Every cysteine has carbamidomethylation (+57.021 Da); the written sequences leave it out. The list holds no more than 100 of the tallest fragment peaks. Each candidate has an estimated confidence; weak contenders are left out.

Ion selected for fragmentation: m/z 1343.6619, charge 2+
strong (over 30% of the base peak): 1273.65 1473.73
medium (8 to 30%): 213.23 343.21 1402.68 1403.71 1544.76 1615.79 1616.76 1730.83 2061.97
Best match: AQIEALGSWDAAAEPNTEIQFTPAR (probable, 90%)
Formula: C118H180N32O40; Share of listed intensity explained: 76%; Bond coverage: 7 of 24; Measured neutral mass: 2685.309 Da; Stretches of unproven order: A1-W9, P15-T22, P23-R25
Ions assigned: 343.21 -> y3 | 1273.65 -> y11 | 1402.68 -> y12 | 1473.73 -> y13 | 1544.76 -> y14 | 1615.79 -> y15 | 1730.83 -> y16

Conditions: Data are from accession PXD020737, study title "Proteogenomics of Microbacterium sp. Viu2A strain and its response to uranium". The sample was sourced from Microbacterium sp. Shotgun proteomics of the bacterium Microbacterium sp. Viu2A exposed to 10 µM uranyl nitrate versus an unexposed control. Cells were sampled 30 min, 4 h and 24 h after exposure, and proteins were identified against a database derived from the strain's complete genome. Recorded for this sample: strain: Viu2A. The proteins underwent trypsin digestion. The instrument was Q Exactive HF.